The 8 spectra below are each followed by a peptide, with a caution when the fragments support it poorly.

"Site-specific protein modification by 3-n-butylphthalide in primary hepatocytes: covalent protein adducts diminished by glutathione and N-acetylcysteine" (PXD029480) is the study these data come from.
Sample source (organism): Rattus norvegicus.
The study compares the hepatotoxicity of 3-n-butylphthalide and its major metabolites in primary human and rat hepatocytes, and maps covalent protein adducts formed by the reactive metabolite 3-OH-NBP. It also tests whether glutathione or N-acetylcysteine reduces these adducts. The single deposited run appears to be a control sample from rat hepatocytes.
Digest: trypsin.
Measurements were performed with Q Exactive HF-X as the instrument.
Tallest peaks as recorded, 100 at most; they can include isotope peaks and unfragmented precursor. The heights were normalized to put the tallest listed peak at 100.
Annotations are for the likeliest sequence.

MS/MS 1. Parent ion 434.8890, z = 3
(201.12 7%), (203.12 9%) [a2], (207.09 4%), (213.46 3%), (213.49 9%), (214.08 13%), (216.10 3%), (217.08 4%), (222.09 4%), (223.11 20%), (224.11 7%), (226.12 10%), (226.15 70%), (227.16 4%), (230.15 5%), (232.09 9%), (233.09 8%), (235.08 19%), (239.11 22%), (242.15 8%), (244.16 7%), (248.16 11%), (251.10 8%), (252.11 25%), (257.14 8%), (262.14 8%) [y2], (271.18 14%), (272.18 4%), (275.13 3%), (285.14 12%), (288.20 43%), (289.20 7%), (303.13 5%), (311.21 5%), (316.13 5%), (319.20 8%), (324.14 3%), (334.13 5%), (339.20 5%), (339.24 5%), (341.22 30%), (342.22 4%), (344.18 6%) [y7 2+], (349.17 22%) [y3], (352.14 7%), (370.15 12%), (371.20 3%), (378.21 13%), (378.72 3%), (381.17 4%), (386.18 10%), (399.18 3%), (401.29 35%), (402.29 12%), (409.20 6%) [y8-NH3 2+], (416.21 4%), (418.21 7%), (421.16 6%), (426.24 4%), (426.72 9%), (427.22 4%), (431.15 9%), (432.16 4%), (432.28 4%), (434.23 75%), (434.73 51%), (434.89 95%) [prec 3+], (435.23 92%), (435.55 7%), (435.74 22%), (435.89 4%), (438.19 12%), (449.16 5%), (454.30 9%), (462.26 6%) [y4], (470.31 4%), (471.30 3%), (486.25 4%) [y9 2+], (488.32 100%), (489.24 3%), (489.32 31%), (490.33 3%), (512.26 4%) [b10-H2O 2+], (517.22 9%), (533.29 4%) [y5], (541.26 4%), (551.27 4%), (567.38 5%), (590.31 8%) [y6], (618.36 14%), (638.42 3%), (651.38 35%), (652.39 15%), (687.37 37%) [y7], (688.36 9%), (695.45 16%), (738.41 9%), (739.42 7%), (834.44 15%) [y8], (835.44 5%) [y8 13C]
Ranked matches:
1. VMTHFPGAISDK | very likely
Modified residues: none
Chemical formula: C58H91N15O17S
Calculated monoisotopic mass: 1301.6438 Da
Intensity explained: 17%
Organism: Rattus norvegicus

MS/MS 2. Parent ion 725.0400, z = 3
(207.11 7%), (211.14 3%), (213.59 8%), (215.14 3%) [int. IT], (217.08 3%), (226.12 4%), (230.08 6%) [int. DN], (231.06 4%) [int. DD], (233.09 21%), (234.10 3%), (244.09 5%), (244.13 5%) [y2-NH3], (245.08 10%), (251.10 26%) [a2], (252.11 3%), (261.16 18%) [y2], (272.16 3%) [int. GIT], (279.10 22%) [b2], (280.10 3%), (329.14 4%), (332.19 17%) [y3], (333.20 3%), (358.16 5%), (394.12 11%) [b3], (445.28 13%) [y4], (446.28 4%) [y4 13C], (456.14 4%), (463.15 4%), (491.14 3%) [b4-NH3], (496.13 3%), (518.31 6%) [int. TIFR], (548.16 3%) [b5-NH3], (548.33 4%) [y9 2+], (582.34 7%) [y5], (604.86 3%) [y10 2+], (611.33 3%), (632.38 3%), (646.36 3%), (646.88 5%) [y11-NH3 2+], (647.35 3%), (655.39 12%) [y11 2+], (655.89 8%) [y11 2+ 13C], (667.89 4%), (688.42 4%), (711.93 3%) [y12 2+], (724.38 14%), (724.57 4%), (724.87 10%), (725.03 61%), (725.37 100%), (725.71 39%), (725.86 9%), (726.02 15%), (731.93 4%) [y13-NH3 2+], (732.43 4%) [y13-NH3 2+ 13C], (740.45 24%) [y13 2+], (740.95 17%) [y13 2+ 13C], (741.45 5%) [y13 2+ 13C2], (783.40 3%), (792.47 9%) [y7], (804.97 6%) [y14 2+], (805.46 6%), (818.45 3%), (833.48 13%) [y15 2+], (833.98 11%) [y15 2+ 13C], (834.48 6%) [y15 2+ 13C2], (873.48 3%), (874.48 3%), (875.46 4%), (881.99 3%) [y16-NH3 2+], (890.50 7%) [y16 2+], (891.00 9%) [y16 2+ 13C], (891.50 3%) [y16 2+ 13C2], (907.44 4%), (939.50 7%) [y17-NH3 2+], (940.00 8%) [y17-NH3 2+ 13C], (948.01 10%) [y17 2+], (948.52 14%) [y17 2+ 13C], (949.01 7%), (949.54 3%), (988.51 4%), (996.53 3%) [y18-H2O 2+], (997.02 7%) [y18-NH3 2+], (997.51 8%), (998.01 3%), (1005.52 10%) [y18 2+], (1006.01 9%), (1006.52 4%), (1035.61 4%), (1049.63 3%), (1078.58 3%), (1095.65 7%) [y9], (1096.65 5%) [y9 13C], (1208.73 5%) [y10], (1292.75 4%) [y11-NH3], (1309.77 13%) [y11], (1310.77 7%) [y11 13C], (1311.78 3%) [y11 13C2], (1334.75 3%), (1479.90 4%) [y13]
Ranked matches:
1. YDDNGEGITIFRPLHLANK | near certain
Modified residues: none
Chemical formula: C97H149N27O30
Calculated monoisotopic mass: 2172.0964 Da
Intensity explained: 48%
Organism: Rattus norvegicus

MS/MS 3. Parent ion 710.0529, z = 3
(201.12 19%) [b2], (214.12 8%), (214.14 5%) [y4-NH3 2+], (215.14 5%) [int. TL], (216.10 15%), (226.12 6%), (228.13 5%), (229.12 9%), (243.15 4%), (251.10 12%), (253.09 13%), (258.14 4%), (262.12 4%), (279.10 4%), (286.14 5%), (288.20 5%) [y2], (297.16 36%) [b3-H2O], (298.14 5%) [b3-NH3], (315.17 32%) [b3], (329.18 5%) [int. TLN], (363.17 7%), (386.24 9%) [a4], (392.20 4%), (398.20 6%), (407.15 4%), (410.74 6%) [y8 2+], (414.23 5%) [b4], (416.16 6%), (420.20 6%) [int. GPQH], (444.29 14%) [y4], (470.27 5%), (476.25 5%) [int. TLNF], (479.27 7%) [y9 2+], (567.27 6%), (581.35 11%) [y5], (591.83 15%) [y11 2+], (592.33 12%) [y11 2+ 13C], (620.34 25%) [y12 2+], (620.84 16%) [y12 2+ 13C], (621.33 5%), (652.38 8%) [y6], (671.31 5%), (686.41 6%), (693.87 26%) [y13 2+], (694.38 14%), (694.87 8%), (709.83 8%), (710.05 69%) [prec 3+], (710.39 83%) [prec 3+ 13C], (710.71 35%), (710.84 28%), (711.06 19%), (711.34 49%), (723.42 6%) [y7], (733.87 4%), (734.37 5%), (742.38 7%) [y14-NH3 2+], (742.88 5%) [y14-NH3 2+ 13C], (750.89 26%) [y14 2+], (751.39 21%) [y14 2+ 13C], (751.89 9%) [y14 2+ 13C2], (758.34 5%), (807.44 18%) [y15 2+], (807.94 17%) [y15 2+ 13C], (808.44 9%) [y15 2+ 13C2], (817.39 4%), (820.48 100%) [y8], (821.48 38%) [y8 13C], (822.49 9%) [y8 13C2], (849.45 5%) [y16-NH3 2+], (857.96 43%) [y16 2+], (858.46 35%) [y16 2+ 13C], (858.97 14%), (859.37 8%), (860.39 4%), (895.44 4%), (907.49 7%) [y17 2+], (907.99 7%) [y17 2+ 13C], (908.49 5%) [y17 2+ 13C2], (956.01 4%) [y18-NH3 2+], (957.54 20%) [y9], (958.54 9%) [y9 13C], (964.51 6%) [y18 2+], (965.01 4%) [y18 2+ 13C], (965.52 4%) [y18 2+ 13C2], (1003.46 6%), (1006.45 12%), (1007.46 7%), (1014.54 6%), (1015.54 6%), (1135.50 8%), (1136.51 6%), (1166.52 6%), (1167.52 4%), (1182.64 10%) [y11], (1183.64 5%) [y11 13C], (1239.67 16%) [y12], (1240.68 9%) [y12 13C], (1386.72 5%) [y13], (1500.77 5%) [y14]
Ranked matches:
1. VTNVTLNFGPQHPAAHGVLR | near certain
Modified residues: none
Chemical formula: C95H150N30O26
Calculated monoisotopic mass: 2127.1338 Da
Intensity explained: 68%

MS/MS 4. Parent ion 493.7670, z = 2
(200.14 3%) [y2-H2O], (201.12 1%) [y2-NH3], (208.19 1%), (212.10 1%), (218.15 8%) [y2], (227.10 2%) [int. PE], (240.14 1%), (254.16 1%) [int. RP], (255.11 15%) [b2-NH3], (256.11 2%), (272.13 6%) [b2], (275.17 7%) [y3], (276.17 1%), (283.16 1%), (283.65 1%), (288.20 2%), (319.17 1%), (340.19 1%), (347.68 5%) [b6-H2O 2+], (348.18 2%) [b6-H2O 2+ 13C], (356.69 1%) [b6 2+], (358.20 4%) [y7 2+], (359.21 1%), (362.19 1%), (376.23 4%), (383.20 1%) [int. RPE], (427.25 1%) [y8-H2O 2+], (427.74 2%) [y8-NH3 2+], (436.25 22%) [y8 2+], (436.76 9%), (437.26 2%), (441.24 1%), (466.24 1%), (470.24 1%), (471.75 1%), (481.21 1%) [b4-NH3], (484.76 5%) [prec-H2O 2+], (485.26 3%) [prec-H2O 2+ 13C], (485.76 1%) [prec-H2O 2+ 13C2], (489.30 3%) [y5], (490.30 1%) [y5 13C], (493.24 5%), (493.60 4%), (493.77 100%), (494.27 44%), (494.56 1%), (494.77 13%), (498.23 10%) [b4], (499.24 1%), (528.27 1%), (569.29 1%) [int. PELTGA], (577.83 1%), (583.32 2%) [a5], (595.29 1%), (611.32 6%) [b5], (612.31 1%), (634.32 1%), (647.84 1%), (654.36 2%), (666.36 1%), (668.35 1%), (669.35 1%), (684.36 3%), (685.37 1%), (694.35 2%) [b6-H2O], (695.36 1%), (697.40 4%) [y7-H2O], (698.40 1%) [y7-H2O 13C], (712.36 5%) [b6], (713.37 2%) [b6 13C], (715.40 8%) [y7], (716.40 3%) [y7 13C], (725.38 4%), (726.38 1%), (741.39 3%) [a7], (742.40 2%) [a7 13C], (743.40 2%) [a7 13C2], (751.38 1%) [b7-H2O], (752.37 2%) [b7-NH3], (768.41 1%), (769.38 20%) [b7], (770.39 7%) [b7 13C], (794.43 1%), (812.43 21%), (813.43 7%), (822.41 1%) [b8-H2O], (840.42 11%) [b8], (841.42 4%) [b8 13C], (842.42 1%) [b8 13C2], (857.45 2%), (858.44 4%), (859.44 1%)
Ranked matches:
1. DRPELTGAK | near certain
Modified residues: none
Chemical formula: C41H71N13O15
Calculated monoisotopic mass: 985.5193 Da
Intensity explained: 42%
Organism: Rattus norvegicus

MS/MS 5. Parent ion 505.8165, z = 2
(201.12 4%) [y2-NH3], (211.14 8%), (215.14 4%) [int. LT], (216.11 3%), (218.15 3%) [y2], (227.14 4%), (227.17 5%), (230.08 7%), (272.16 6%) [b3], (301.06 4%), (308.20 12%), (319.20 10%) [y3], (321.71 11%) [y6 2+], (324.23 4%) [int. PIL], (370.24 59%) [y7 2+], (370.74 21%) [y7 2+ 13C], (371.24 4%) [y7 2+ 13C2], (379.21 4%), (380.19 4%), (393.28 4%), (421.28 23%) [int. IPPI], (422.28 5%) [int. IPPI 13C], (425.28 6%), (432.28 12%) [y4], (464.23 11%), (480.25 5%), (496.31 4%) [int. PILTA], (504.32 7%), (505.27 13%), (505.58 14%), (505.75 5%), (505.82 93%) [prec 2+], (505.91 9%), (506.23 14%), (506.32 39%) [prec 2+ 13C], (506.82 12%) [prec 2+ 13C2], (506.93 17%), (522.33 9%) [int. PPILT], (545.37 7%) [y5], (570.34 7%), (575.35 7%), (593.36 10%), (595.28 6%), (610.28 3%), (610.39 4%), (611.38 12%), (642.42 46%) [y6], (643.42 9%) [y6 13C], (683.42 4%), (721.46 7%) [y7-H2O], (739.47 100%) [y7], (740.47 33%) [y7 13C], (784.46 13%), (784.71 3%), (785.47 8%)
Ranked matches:
1. SAIPPILTAK | near certain
Modified residues: none
Chemical formula: C47H83N11O13
Calculated monoisotopic mass: 1009.6172 Da
Intensity explained: 70%
Organism: Rattus norvegicus

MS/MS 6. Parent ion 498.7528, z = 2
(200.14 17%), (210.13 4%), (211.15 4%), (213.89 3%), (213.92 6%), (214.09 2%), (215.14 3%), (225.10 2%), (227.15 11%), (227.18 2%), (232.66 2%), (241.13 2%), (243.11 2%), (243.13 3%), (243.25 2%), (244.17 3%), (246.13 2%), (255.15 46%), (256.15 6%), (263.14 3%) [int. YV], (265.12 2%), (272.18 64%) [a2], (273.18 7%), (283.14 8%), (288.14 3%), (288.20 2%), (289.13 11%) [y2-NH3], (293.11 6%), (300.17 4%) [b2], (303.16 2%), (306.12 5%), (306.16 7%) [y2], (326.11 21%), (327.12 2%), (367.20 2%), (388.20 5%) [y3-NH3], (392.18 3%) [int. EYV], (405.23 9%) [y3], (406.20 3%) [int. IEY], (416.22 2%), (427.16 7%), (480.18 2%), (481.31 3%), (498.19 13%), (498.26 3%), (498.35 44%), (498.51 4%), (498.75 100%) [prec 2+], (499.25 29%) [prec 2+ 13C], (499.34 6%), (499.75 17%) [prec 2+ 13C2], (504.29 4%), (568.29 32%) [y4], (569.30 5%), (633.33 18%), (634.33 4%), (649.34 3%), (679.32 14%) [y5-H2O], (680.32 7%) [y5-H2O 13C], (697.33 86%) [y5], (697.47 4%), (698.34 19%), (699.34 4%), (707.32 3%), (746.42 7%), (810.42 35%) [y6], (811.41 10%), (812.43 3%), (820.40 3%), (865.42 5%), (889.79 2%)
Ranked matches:
1. WIEYVMR | near certain
Modified residues: none
Chemical formula: C47H69N11O11S
Calculated monoisotopic mass: 995.4899 Da
Intensity explained: 54%

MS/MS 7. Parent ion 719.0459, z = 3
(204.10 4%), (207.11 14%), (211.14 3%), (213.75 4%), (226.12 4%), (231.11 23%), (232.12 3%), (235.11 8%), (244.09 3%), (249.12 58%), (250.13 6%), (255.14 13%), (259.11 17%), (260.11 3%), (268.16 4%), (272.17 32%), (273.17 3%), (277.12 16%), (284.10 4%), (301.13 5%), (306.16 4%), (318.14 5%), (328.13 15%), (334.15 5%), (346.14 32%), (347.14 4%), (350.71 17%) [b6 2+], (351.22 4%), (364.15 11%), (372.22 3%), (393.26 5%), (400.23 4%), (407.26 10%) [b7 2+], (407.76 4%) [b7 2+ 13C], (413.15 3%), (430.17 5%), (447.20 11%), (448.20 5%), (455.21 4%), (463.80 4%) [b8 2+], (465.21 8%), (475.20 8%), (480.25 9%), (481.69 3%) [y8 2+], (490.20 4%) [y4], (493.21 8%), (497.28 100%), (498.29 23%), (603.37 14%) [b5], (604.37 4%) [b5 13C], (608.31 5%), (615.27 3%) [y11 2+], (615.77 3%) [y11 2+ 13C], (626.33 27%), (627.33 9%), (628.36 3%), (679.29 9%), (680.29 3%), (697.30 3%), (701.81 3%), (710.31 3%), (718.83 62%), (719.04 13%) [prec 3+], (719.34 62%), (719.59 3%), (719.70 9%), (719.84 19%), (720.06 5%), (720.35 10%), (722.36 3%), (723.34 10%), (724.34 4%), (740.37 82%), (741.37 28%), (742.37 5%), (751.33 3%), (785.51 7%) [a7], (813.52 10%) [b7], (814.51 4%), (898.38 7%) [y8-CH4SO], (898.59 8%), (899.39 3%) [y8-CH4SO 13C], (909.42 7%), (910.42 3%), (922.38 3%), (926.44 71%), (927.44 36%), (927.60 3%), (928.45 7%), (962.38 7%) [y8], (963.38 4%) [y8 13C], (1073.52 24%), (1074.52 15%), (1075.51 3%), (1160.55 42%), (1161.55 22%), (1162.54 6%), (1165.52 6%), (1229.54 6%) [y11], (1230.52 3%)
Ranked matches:
1. HRIPVPILPGLPM[Oxidation]NNHGNY | toss-up

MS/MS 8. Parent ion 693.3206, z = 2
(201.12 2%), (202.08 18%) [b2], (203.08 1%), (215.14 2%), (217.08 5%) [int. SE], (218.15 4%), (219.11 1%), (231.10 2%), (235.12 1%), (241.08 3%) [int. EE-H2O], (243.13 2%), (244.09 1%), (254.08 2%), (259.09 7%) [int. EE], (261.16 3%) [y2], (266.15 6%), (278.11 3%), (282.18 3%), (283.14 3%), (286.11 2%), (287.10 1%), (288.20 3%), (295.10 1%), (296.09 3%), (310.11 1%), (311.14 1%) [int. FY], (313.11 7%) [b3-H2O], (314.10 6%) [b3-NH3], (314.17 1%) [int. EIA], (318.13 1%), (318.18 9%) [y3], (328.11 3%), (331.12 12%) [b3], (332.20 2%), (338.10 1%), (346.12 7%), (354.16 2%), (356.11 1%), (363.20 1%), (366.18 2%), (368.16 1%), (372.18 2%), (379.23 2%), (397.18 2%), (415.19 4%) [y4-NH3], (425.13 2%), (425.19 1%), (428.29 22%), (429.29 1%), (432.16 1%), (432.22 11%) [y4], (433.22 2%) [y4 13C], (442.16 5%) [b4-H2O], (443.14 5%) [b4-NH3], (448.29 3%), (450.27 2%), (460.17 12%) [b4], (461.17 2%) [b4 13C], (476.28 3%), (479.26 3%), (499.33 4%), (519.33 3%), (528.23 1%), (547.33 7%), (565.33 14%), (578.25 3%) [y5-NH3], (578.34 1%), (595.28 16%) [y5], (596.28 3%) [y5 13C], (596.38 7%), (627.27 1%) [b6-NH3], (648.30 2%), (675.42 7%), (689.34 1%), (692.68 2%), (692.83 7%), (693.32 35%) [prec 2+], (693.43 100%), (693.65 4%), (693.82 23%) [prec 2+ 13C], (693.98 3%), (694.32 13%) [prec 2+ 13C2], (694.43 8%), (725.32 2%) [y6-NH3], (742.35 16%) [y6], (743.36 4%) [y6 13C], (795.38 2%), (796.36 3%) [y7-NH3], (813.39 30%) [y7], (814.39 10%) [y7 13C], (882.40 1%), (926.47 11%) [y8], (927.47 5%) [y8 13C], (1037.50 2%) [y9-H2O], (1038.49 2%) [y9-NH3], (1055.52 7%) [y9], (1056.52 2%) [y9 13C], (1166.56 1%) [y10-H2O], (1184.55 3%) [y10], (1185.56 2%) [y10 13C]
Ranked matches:
1. NSEEIAFYNGNK | near certain
Modified residues: none
Chemical formula: C60H88N16O22
Calculated monoisotopic mass: 1384.6259 Da
Intensity explained: 52%
Organism: Rattus norvegicus